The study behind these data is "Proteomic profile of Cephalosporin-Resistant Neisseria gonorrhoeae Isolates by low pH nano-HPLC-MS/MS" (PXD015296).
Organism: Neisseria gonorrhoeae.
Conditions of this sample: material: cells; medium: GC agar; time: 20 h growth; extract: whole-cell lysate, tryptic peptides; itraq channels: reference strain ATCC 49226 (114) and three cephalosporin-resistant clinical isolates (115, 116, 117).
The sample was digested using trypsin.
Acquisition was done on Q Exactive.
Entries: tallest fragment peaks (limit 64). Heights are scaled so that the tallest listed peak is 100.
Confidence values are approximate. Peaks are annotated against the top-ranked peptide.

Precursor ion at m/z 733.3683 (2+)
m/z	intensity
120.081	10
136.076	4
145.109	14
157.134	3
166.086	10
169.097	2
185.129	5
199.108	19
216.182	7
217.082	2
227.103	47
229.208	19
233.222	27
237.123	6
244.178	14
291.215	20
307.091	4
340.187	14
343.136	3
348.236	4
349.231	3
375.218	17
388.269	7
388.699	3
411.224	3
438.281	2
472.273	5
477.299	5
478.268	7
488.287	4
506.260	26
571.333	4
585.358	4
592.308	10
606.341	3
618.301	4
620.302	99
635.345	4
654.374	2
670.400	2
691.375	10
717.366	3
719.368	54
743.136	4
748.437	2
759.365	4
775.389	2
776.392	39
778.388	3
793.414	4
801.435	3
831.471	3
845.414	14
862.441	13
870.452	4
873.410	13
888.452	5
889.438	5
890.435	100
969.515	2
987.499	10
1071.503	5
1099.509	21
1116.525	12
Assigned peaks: 166.086 (y1); 237.123 (y2); 244.178 (b1); 375.218 (b2); 506.260 (b3); 620.302 (b4); 719.368 (b5); 776.392 (b6); 890.435 (b7); 1116.525 (b9); 759.365 (b6-NH3); 873.410 (b7-NH3); 1099.509 (b9-NH3); 216.182 (a1); 478.268 (a3); 592.308 (a4); 691.375 (a5); 862.441 (a7); 157.134 (LA-CO internal); 185.129 (LA internal); 199.108 (PE-CO internal); 227.103 (PE internal); 340.187 (PEL internal); 411.224 (PELA internal); 120.081 (imm F); 145.109 (intact tag)
Leading candidate: [+144.1021]-VMMNVGNPELAF
ID confidence: near certain, 99%
Modifications: an iTRAQ 4-plex tag on the N-terminus
Precursor mass error: -0.4 ppm
Intensity explained: 74%
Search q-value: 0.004
Termini: one end was not made by the enzyme
Order not fixed by the main ion series: P8-E9